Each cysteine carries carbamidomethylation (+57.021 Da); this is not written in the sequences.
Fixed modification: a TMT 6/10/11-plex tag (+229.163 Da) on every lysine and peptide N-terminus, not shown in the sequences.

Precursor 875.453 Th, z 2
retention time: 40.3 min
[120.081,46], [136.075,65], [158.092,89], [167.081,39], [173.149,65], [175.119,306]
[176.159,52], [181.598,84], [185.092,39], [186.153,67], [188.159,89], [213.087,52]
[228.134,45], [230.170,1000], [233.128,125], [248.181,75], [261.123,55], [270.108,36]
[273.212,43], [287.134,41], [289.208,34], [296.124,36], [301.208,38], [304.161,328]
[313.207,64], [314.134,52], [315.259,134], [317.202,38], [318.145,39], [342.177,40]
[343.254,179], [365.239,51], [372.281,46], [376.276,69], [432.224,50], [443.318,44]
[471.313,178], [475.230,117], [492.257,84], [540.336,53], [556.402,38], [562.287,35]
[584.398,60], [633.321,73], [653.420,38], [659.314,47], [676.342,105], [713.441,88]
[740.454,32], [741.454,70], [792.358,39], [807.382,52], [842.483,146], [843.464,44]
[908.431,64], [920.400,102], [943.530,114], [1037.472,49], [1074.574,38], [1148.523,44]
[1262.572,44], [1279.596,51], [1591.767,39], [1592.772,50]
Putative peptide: LQLEETMPSPYGR
Chance of being right: 0.99
Modifications: only the fixed ones | Formula: C74[13C]4H125N18[15N]O24S | Monoisotopic mass: 1748.8970 Da | Share of listed intensity explained: 56% | Bonds covered: 9 of 12 | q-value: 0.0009 | From protein: DNA topoisomerase 2 (Top2b, A0A8I5Y7L4) | Neutral mass: 1748.891 Da
Peaks accounted for: 136.075 is immonium Y | 158.092 is y1-NH3 | 175.119 is y1 | 230.170 is cleaved tag | 315.259 is a1 | 318.145 is internal-PYG | 343.254 is b1 | 443.318 is a2 | 471.313 is b2 | 475.230 is y4-NH3 | 492.257 is y4 | 556.402 is a3 | 584.398 is b3 | 659.314 is y6-NH3 | 676.342 is y6 | 713.441 is b4 | 807.382 is y7 | 842.483 is b5 | 908.431 is y8 | 943.530 is b6 | 1037.472 is y9 | 1074.574 is b7 | 1262.572 is y11-NH3 | 1279.596 is y11

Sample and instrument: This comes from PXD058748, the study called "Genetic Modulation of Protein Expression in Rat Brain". Species: Rattus norvegicus. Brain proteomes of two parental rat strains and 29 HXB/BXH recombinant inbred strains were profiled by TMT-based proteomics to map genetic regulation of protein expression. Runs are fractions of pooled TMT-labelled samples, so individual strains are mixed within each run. Sample conditions: material: whole brain. Protease used: trypsin. MS2 spectra: HCD, acquired on Orbitrap Fusion.